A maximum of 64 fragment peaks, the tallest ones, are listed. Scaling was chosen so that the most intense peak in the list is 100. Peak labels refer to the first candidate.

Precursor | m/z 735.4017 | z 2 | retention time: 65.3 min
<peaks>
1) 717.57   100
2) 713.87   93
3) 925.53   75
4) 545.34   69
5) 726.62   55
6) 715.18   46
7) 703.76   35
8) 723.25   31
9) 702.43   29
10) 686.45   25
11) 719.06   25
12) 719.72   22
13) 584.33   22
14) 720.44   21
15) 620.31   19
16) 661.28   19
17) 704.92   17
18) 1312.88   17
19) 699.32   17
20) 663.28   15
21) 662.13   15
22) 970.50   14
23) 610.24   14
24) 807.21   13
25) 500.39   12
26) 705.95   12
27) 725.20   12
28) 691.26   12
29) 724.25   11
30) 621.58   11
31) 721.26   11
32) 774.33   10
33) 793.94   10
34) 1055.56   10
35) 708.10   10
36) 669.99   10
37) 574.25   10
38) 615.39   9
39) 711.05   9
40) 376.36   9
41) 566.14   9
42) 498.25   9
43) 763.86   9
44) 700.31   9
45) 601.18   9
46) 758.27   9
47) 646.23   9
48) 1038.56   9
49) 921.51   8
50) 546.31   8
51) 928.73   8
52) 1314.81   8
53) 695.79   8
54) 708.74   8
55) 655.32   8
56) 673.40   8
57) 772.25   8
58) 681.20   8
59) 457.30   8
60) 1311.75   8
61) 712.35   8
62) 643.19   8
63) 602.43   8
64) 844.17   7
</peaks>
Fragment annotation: y4 (545.34), y7 (970.50), b3 (500.39), b4 (663.28), b6 (925.53), b7 (1038.56), y5-NH3 (643.19), b4-NH3 (646.23), precursor-H2O 2+ (726.62), y4 iso1 (546.31)
Peptide: (+229.16)-GNVYFDLK(+42.01)SR
Reliability: 0.90
Molecular formula: C64[13C]4H105N16[15N]O19; Precursor error: +0.8 ppm; Share of listed intensity explained: 23%; Backbone bonds with an ion: 4 of 9; Protein match: Probable cysteine--tRNA ligase, mitochondrial (CARS2, Q9HA77); Neutral mass: 1468.789 Da

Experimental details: Sample origin: Homo sapiens. Conditions of this sample: material: cells; health: high grade serous ovarian cancer; extract: acetyl-lysine peptide enrichment (acetylome); multiplexed conditions: cell line pairs (platinum-sensitive and resistant), carboplatin 8 h, 24 h or vehicle, plus bridge channel. The proteins had been digested by trypsin. Instrument and fragmentation method: Orbitrap Fusion, CID. Expect fragment mass errors of up to 0.5 m/z.